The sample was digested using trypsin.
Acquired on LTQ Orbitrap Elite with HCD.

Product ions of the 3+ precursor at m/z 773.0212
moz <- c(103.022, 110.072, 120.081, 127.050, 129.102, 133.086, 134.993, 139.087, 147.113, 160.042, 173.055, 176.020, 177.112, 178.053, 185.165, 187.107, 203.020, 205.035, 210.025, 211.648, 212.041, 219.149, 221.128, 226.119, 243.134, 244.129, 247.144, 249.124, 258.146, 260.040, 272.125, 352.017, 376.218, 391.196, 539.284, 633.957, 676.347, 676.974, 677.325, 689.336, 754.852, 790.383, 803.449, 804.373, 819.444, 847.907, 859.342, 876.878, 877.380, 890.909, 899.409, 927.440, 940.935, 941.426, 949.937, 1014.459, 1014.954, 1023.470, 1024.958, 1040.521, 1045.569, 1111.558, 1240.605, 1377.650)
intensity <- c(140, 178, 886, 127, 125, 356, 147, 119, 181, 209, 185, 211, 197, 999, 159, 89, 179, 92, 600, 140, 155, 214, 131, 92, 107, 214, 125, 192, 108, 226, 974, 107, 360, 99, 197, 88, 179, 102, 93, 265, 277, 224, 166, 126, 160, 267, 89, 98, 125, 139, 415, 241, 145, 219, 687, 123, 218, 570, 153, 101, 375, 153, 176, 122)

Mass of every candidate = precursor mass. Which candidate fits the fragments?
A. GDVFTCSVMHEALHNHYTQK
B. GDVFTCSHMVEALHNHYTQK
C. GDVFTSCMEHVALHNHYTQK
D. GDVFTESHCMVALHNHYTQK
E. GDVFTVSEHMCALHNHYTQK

Option A, GDVFTCSVMHEALHNHYTQK. Matches among the b and y ions: 18 for A, 15 for B, 13 for C, 13 for D and 13 for E.

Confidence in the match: very high
Ion assignments: 147.113 y1 +K | 376.218 y3 +TQ | 539.284 y4 +Y | 676.347 y5 +H | 790.383 y6 +N | 927.440 y7 +H | 1040.521 y8 +L | 1111.558 y9 +A | 1240.605 y10 +E | 1377.650 y11 +H | 689.336 y11^2 | 754.852 y12^2 +M | 847.907 y14^2 +SV | 899.409 y15^2 +C | 949.937 y16^2 +T | 1023.470 y17^2 +F | 173.055 b2 +GD | 272.125 b3 +V | 129.102 y1-H2O | 258.146 y2-NH3 | 940.935 y16-H2O^2 | 941.426 y16-NH3^2 | 1014.459 y17-H2O^2 | 1014.954 y17-NH3^2 | 244.129 a3 | 187.107 internal-SV | 219.149 internal-VF-CO | 221.128 internal-FT-CO | 247.144 internal-VF | 249.124 internal-FT | 110.072 immonium H | 120.081 immonium F